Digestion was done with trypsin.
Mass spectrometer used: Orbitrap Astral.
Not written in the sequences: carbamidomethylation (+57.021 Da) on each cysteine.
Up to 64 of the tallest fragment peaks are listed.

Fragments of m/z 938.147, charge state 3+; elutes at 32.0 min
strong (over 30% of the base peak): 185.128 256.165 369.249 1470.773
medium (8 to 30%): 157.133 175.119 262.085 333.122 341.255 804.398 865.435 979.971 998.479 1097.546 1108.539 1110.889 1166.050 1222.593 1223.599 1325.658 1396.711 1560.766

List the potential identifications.
  LAALLDSGINDAVYAEVVGHGEVWSAR | 99%

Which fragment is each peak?
175.119: y_1; 804.398: y_7; 998.479: y_9; 1097.546: y_10; 1325.658: y_12; 865.435: y_16 2+; 979.971: y_18 2+; 1108.539: y_21 2+; 1166.050: y_22 2+; 1222.593: y_23 2+; 185.128: b_2; 256.165: b_3; 369.249: b_4; 157.133: a_2; 341.255: a_4

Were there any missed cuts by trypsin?
There are none.